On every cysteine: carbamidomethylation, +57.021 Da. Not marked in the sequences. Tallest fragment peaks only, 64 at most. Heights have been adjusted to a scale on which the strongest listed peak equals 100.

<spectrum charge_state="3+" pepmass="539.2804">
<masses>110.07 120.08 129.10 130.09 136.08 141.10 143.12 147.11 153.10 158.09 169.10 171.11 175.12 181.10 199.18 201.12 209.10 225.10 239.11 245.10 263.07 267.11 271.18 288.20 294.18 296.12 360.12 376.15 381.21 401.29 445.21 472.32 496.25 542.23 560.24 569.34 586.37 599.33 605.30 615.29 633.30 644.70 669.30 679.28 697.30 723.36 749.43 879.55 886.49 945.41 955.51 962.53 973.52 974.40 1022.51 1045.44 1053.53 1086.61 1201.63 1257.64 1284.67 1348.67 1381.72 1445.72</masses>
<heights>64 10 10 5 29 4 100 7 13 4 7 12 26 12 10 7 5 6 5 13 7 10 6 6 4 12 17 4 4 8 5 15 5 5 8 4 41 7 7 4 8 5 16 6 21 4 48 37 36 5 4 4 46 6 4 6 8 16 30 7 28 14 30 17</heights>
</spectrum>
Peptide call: GIPM(ox)DISHYNALLR
Match probability: 0.99
Molecular formula: C71H114N20O21S; Explained intensity: 73%; Bonds covered: 12 of 13; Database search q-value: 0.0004; Residues whose order the peaks leave open: G1-I2
Marked peaks: y_1 (175.12), y_2 (288.20), y_3 (401.29), y_4 (472.32), y_5 (586.37), y_6 (749.43), y_7 (886.49), y_8 (973.52), y_9 (1086.61), y_10 (1201.63), y_11 (1348.67), y_12 (1445.72), y_12^2+ (723.36), b_2 (171.11), y_1-17 (158.09), y_2-17 (271.18), y_5-17 (569.34), y_8-18 (955.51), y_11-64 (1284.67), y_12-64 (1381.72), b_2-18 (153.10), a_2 (143.12), IS internal (201.12), SH internal (225.10), PM(ox) internal (245.10), M(ox)D internal (263.07), PM(ox)D internal (360.12), M(ox)DI internal (376.15), PM(ox)DIS internal (560.24), PM(ox)DISH internal (697.30), Imm-H (110.07), Imm-Y (136.08)

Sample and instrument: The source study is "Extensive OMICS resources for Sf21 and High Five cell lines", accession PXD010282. The study covers Spodoptera frugiperda and Trichoplusia ni. Sample details: strain: Sf21; material: cells; extract: tryptic peptides, high pH reversed-phase prefractionated; method: MaxQuant Andromeda peak list, HCD FTMS. For digestion, trypsin was used. Note that fragments of known charge are reported as if singly charged.